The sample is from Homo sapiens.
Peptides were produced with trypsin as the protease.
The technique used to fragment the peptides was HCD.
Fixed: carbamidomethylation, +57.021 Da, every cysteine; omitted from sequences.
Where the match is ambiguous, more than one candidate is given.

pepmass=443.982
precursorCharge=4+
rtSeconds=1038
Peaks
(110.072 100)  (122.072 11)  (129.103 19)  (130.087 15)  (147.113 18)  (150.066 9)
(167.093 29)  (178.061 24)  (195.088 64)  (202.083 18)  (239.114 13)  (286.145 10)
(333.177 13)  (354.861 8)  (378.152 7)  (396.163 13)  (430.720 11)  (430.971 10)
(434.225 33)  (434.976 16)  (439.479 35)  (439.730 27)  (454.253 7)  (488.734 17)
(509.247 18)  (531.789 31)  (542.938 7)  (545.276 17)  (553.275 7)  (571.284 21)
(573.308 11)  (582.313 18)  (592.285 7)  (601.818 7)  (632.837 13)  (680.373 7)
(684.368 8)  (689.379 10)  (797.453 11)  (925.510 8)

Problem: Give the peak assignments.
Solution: y1 +K at 147.113, y3 +GE at 333.177, y3(2+) at 167.093, y4 +T at 434.225, y5 +H at 571.284, y5(2+) at 286.145, y6 +I at 684.368, y7 +L at 797.453, y8 +Q at 925.510, y9(2+) +H at 531.789, y9(3+) at 354.861, y10(2+) +T at 582.313, y11(2+) +T at 632.837, y12(2+) +L at 689.379, b2 +GH at 195.088, b4 +SN at 396.163, b5 +L at 509.247, b9(2+) at 488.734, b10(2+) +L at 545.276, b11(2+) +I at 601.818, b15(3+) at 542.938, y1-H2O at 129.103, y1-NH3 at 130.087, y5-H2O at 553.275, y8-H2O(2+) at 454.253, y10-H2O(2+) at 573.308, y12-H2O(2+) at 680.373, b4-H2O at 378.152, b6-H2O at 592.285, parent-H2O(4+) at 439.479, parent-NH3(4+) at 439.730, int SN at 202.083, int TH at 239.114, imm(H) at 110.072

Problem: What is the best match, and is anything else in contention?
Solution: GHSNLTTHQLIHTGEK (0.99)

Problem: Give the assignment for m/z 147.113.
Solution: m/z 147.113 is identified as y1, representing the last residue (K), charge 1+.

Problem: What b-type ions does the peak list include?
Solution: b2, b4, b5, b9, b10, b11 and b15.

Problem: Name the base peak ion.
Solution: m/z 110.072 is labelled imm(H), which refers to the immonium ion of histidine.